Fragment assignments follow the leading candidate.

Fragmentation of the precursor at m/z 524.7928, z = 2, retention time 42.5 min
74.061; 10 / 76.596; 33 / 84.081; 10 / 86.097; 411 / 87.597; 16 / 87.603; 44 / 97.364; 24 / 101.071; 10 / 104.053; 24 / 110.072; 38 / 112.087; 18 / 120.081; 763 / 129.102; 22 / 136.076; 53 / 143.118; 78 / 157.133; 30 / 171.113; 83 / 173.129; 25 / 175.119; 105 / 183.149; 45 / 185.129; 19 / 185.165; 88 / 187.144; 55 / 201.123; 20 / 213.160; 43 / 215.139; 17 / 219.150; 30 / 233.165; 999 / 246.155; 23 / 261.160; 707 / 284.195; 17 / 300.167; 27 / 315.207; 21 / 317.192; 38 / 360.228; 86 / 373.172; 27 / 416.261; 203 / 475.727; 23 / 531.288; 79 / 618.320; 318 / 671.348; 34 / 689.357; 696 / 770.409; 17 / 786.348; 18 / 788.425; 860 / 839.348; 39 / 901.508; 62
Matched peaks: y1 +R = 175.119, y2 +A = 246.155, y3 +A = 317.192, y4 +V = 416.261, y5 +D = 531.288, y6 +S = 618.320, y7 +A = 689.357, y8 +V = 788.425, y9 +L = 901.508, b2 +FL = 261.160, b3 +V = 360.228, y3-NH3 = 300.167, y7-H2O = 671.348, y8-H2O = 770.409, a2 = 233.165, VA-CO internal = 143.118, VA internal = 171.113, LV-CO internal = 185.165, LV internal = 213.160, LVA internal = 284.195, VASD internal = 373.172, L/I immonium = 86.097, R-NH3 immonium = 112.087, F immonium = 120.081
Rank 1: FLVASDVAAR, 99%
Formula: C47H77N13O14 | Theoretical neutral mass: 1047.5713 Da | Matched intensity: 90% | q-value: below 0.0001 | Protein match: DEAD-box ATP-dependent RNA helicase RhpA (DI616_04100, A0A533I9Z8) | Organism: Paracoccus denitrificans | Stretches of unproven order: none

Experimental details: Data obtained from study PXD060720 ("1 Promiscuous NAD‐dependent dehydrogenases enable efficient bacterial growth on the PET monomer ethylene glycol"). The sample was taken from Paracoccus denitrificans SD1. Experimental condition: material: cells. The digest was prepared with trypsin. Fragmentation: HCD; instrument: Orbitrap Exploris 480.